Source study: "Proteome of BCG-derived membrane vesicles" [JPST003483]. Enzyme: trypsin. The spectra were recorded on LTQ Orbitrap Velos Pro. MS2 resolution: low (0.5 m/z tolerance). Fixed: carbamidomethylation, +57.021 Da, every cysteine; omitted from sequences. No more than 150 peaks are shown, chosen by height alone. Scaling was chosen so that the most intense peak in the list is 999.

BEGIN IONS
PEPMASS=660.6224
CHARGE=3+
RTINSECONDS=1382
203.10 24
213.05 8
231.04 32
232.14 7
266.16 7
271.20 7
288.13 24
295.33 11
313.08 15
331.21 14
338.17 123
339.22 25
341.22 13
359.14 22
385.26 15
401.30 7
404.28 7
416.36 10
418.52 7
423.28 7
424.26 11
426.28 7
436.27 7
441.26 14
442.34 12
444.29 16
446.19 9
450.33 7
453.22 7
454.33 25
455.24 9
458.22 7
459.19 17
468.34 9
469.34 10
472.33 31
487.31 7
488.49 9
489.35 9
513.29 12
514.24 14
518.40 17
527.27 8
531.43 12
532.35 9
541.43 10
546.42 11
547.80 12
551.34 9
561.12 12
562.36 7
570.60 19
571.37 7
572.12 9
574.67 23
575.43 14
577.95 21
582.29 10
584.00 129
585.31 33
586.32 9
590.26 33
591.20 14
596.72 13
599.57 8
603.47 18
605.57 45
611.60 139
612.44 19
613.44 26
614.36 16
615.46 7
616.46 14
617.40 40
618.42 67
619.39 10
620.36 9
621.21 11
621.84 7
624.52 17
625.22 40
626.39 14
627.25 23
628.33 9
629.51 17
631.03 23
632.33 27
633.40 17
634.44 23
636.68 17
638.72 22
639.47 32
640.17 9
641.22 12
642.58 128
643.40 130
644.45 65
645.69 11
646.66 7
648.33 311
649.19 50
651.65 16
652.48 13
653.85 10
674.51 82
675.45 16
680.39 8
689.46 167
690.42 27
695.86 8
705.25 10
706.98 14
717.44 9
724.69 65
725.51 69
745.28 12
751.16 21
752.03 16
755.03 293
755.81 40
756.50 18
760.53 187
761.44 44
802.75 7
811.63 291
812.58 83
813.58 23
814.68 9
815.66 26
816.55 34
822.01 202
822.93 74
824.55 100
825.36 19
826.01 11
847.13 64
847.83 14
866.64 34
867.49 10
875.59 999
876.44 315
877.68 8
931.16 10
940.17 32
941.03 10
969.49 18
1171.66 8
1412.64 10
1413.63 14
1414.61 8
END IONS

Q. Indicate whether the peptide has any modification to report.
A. Nope.

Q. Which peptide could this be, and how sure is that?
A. TEGALMAASGDRDDHDYR
Posterior probability: 99%

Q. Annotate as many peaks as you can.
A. a2 203.10 | b2 231.04 | b3 288.13 | y2 338.17 | b4 359.14 | b5 472.33 | y9 2+ 574.67 | y16 3+ 584.00 | b6-H2O 585.31 | b6-H2O iso1 586.32 | y4 590.26 | y4 iso1 591.20 | y10 2+ 618.42 | b7 674.51 | b7 iso1 675.45 | y12 2+ 689.46 | y13 2+ 755.03 | y14 2+ 811.63 | b16 2+ 822.01 | y15 2+ 847.13 | y16 2+ 875.59 | y17 2+ 940.17

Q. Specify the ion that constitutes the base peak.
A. Ion: y16 2+. m/z: 875.59. Corresponds to the last 16 residues (GALMAASGDRDDHDYR), charge 2+.

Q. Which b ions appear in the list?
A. b2, b3, b4, b5, b7 and b16.

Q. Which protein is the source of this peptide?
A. Conserved membrane protein of uncharacterized function (ERS007681_03043, A0A654TBS8), residues 350 to 367 (other genes whose proteins hold it: 2).